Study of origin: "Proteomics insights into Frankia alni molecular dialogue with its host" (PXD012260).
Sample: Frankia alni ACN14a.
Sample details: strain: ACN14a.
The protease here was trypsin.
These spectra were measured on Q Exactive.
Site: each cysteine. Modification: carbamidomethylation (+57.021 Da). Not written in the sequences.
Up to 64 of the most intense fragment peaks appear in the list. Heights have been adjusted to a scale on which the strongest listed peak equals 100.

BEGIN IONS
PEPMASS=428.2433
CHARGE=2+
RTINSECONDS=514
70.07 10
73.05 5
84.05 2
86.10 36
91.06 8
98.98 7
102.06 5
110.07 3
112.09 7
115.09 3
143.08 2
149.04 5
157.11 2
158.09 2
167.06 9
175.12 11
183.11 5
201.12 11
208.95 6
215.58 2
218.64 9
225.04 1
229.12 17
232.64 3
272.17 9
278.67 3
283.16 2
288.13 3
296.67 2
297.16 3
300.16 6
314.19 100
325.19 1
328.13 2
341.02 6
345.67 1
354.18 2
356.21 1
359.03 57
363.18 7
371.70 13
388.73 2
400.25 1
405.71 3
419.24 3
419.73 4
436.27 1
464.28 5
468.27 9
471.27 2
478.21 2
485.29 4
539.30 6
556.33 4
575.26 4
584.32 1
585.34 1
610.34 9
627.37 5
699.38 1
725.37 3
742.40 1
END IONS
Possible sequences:
1) LDAAGRPR - 99%
Modified residues: none
Formula: C35H62N14O11
Calculated monoisotopic mass: 854.4722 Da
Error: -0.2 ppm
Share of listed intensity explained: 61%
Organism: Frankia alni
Precursor neutral mass: 854.472 Da
Assignments:
175.12 y1
272.17 y2
485.29 y4
556.33 y5
278.67 y5^2+
627.37 y6
314.19 y6^2+
742.40 y7
371.70 y7^2+
229.12 b2
300.16 b3
584.32 b6
157.11 y1-H2O
158.09 y1-NH3
468.27 y4-NH3
539.30 y5-NH3
610.34 y6-NH3
725.37 y7-NH3
201.12 a2
419.24 parent-H2O^2+
419.73 parent-NH3^2+
115.09 int. AA-CO
143.08 int. AA
356.21 int. AAGR
70.07 immonium P
86.10 immonium L/I
112.09 immonium R-NH3
Probable second peptide in the scan: LRGHENPDGMR [z=3] - y3 363.18, b4 464.28, y4 478.21, y5 575.26